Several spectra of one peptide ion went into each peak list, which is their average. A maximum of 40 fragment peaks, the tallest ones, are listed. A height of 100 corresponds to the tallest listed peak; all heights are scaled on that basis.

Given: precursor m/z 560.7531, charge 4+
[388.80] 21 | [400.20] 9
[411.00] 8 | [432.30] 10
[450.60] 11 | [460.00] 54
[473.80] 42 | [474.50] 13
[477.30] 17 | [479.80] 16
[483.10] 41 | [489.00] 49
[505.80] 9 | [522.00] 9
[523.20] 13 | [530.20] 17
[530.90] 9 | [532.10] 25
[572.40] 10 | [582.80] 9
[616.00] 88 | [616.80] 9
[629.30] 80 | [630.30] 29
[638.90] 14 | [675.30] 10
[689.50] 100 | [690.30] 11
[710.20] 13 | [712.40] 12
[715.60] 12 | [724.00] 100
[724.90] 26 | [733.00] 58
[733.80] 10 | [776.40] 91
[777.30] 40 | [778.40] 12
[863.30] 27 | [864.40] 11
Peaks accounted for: 572.40 (y4) | 629.30 (y5) | 776.40 (y6) | 388.80 (y6²⁺) | 863.30 (y7) | 432.30 (y7²⁺) | 505.80 (y8²⁺) | 523.20 (b4) | 400.20 (b6²⁺) | 473.80 (b7²⁺) | 530.20 (b8²⁺) | 616.00 (b10²⁺) | 689.50 (b11²⁺) | 460.00 (b11³⁺) | 733.00 (b12²⁺) | 489.00 (b12³⁺) | 724.00 (b12-H2O²⁺) | 630.30 (y5 13C) | 777.30 (y6 13C) | 864.40 (y7 13C)
Rank 1: HHTFFEM[Oxidation]LGNFSFGDYFK
Confidence: 99%
Mods: oxidation on M7 | Share of listed intensity explained: 75% | Protein match: Alanine--tRNA ligase (alaS, P00957) | Species: Escherichia coli

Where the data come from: Sample: Escherichia coli. The spectra were recorded with CID fragmentation. Low-resolution MS/MS; allow 0.5 m/z on fragment masses.